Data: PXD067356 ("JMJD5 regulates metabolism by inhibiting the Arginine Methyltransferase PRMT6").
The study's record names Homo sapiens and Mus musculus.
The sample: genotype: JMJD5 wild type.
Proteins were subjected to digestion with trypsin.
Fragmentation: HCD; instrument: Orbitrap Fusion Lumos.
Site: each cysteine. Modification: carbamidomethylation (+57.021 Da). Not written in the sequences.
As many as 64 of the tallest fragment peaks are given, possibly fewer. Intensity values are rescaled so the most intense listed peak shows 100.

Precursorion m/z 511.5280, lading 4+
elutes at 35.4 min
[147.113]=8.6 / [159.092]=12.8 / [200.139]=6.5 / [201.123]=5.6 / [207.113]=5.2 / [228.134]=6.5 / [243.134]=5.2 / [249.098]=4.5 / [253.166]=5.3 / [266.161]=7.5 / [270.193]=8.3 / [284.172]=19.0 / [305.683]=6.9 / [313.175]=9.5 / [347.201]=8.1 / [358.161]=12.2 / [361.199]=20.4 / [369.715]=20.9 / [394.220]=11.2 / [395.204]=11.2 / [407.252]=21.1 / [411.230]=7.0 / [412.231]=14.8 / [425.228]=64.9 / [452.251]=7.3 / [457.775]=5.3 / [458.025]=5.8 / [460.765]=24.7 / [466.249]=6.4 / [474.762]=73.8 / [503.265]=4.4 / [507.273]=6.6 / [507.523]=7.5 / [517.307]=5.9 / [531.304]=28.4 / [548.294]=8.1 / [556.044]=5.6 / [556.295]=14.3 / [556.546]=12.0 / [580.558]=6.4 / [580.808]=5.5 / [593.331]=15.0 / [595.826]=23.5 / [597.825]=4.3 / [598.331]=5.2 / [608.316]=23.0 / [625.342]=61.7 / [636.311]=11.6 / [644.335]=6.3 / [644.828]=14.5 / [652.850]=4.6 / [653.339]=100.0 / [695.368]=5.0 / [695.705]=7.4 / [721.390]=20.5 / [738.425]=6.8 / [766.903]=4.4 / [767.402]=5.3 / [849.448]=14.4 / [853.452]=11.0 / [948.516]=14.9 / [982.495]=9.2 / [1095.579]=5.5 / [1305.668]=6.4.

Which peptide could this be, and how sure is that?
LRHWQQVLEDINVQHK
Assignment confidence: almost certain, 99%

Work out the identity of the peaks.
mz,ion
653.339,b10^2
474.762,b7^2
425.228,b6^2
625.342,y5
531.304,b8^2
595.826,b9^2
608.316,y5-NH3
407.252,b3
369.715,y6^2
721.390,b5
361.199,b5^2
284.172,y2
593.331,b4
948.516,b7
412.231,y3
644.828,b10-NH3^2
849.448,b6
159.092,imm W
358.161,internal LED
394.220,y3-H2O
395.204,y3-NH3
853.452,y7
313.175,y5^2
982.495,y8
147.113,y1
270.193,b2
548.294,y9^2
266.161,y2-H2O
507.523,p-NH3^4+i
738.425,y6
507.273,p-NH3^4
200.139,internal QV-CO
228.134,internal QV
466.249,b7-NH3^2
1305.668,b10
644.335,b10-H2O^2
1095.579,y9
253.166,b2-NH3
767.402,b12^2+i
598.331,y10^2+i
243.134,internal LE
652.850,y11-H2O^2
766.903,b12^2
597.825,y10^2

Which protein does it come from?
Mediator of RNA polymerase II transcription subunit 28 (MED28, Q9H204, Homo sapiens), residues 136 to 151 (not unique: other genes encoding it, 1).

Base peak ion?
The peak at m/z 653.339 comes from b10^2, that is, the first 10 residues (LRHWQQVLED), charge 2+.

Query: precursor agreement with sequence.
Since the calculated m/z is 511.5275, the error works out to +0.9 ppm.

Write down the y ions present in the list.
y1, y2, y3, y5, y6, y7, y8, y9 and y10.